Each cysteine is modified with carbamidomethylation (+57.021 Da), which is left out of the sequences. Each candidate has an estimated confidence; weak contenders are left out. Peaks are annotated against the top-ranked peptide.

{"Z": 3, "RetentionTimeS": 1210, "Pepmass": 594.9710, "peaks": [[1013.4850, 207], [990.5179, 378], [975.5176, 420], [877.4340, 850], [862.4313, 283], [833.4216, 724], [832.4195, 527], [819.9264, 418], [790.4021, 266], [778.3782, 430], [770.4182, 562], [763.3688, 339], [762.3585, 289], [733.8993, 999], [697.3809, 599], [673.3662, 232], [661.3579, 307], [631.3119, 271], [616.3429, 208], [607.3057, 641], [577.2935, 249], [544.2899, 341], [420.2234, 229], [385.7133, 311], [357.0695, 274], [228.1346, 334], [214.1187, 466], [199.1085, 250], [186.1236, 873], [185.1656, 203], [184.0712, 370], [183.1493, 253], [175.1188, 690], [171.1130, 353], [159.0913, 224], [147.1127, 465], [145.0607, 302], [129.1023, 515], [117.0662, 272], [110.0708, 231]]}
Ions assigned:
| m/z | ion |
|---|---|
| 147.1127 | y(1) +K |
| 420.2234 | y(3) +SW |
| 616.3429 | y(5) +PV |
| 673.3662 | y(6) +G |
| 770.4182 | y(7) +P |
| 385.7133 | y(7)++ |
| 733.8993 | y(13)++ |
| 819.9264 | y(15)++ +GD |
| 145.0607 | b(2) +GS |
| 1013.4850 | b(10) |
| 129.1023 | y(1)-H2O |
| 184.0712 | b(3)-H2O |
| 117.0662 | a(2) |
| 697.3809 | internal-PMRPSK |
| 159.0913 | immonium W |
Top hit: GSGDPMRPSKPGPVSWK 90%
PTMs: none
Chemical formula: C78H123N23O23S
Calculated mass: 1781.8883 Da
Error: +1.6 ppm
Share of listed intensity explained: 37%
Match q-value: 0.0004
Protein: Protein SCO1 homolog, mitochondrial (SCO1, A1A4J8)
Residues: 84-100
Probable second peptide in the scan: TPLSESGITQR/2 at m/z 594.82, with y(1) 175.1188, b(2) 199.1085, y(6) 661.3579, y(7) 790.4021, y(8) 877.4340, y(9) 990.5179

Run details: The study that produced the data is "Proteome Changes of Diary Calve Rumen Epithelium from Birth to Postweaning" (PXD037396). The sample originates from Bos taurus. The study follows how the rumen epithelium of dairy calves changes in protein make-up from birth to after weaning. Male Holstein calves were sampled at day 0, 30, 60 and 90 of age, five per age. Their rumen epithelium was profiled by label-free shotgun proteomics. Sample conditions: strain: Holstein; material: rumen epithelium. The protein sample was treated with trypsin for digestion. Spectra were recorded on Q Exactive HF using HCD fragmentation.